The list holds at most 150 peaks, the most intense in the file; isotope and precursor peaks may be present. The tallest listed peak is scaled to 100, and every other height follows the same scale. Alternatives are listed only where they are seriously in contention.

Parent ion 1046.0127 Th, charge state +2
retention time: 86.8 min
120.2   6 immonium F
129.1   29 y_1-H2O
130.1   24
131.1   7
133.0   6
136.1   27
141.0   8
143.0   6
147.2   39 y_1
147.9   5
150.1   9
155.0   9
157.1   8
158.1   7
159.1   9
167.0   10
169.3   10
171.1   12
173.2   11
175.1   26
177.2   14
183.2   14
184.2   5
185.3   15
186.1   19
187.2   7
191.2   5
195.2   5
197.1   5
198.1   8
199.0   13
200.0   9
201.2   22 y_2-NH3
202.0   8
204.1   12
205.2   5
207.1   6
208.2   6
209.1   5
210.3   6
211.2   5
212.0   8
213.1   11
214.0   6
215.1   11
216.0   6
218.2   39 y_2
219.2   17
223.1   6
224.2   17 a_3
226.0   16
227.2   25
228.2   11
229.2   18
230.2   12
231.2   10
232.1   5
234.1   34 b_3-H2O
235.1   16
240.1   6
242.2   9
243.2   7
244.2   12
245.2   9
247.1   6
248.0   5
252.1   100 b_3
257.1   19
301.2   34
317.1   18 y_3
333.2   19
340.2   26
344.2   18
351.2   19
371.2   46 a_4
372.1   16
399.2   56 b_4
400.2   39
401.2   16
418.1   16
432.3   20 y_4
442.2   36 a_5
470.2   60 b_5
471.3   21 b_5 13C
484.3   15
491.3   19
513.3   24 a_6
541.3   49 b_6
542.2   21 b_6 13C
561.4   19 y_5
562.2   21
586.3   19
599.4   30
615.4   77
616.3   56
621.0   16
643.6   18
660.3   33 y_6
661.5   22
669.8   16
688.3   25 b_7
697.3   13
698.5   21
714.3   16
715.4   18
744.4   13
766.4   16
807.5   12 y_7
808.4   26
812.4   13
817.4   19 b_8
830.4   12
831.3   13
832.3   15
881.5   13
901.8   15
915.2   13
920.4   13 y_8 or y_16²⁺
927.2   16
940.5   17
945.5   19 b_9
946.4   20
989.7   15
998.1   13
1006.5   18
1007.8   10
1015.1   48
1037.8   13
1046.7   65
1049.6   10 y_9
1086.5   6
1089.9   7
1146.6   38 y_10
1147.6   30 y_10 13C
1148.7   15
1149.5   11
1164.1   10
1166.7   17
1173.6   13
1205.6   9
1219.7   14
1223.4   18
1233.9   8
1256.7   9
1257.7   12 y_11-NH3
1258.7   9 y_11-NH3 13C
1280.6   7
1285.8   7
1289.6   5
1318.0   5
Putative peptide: GGHFAAFEQPELFVEDVAK
Match confidence: very high
Chemical formula: C97H139N23O29
Theoretical neutral mass: 2090.0109 Da
Organism: Mycolicibacterium smegmatis
Observed mass: 2090.011 Da

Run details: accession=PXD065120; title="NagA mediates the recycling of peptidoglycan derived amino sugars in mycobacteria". Sample from Mycolicibacterium smegmatis. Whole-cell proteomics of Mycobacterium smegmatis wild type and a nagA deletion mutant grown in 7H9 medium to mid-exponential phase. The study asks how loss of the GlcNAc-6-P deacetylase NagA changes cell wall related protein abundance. Recorded for this sample: material: whole cells; medium: Middlebrook 7H9; time: mid-exponential phase (OD600 0.8); genotype: wild type. Proteins were subjected to digestion with trypsin. MS used: Orbitrap Fusion. Fragment masses are of low resolution, good to about 0.5 m/z.